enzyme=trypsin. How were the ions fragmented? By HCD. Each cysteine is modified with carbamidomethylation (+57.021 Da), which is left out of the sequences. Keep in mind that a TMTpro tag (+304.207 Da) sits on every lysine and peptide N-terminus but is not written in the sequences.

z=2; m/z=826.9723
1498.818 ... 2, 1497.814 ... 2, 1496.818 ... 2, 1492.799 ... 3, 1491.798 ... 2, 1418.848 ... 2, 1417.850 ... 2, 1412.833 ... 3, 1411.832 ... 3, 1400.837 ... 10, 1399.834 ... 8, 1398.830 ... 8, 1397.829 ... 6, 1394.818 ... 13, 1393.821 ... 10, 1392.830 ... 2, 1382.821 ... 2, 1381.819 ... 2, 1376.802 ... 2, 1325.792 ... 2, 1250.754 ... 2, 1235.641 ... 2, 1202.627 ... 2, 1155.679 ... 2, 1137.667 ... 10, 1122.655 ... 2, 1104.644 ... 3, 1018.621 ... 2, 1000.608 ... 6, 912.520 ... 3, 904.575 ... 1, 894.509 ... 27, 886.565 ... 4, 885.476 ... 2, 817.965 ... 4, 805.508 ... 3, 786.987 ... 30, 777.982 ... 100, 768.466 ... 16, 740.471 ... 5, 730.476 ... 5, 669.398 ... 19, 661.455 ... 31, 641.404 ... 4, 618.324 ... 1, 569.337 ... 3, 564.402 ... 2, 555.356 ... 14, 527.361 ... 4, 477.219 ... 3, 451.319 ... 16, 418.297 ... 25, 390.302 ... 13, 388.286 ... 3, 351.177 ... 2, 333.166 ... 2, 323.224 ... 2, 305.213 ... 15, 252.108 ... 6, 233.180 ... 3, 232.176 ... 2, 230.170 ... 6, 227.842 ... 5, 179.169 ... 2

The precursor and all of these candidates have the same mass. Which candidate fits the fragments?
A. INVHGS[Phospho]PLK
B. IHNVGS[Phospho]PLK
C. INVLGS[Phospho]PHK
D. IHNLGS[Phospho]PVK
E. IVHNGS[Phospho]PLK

IHNVGS[Phospho]PLK, labeled B. Totals of matched b and y ions: 9 for A, 11 for B, 5 for C, 7 for D and 9 for E.

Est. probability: 99%
Fragment ions: 777.982 prec-98(2+) | 661.455 y3 | 894.509 b6-98 | 418.297 b1 | 669.398 b3 | 451.319 y1 | 768.466 b4 | 305.213 whole tag | 555.356 b2 | 390.302 a1 | 1137.667 y8-98 | 1000.608 y7-98 | 252.108 internal-HN | 730.476 y4-98 | 740.471 a4 | 817.965 prec-18(2+) | 527.361 a2 | 886.565 y6-98 | 641.404 a3 | 569.337 y8-98(2+) | 1104.644 b8-98 | 564.402 y2 | 1235.641 y8 | 885.476 y5 | 1202.627 b8 | 351.177 internal-HNV | 618.324 y8(2+)